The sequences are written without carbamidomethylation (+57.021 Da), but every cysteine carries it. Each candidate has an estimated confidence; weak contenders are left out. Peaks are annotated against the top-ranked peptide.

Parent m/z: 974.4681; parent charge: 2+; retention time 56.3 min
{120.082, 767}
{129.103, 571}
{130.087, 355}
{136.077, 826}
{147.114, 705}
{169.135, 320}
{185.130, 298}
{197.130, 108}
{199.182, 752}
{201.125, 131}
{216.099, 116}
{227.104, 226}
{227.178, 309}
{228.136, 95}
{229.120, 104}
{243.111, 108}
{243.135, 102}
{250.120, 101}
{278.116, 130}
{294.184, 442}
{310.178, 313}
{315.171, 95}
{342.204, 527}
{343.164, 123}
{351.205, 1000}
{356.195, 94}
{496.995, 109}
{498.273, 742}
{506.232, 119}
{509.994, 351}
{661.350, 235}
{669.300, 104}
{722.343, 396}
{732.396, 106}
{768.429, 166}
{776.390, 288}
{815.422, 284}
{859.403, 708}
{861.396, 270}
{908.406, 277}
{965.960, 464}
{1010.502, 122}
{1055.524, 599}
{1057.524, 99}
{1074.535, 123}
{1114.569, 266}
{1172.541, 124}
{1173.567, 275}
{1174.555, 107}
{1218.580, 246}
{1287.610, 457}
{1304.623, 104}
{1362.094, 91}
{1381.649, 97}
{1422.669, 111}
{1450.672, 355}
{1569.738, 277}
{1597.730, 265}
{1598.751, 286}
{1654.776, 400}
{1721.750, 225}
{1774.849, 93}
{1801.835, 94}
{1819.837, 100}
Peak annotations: y1 147.114; y2 294.184; y3 351.205; y4 498.273; y9 1172.541; y11(2+) 722.343; y13 1721.750; y13(2+) 861.396; b2 227.178; b6 776.390; b8 1010.502; b9 1173.567; b10 1287.610; b11 1450.672; b12 1597.730; b13 1654.776; b14 1801.835; y1-18 129.103; y1-17 130.087; a2 199.182; p-17(2+) 965.960; internal-YN-28 250.120; internal-YN 278.116; immonium F 120.082; immonium Y 136.077
Peptide call: IIYDRDFSYNYFGFK - 0.90
Molecular formula: C95H126N20O25
Backbone bonds with an ion: 10 of 14
From protein: Ribonucleoside-diphosphate reductase large subunit (RRM1, P23921)
Protein positions: 135-149
Order taken from the database: Y3-D4, R5-D6, F7-S8

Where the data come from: The analysed material came from Homo sapiens. The data were collected using HCD fragmentation.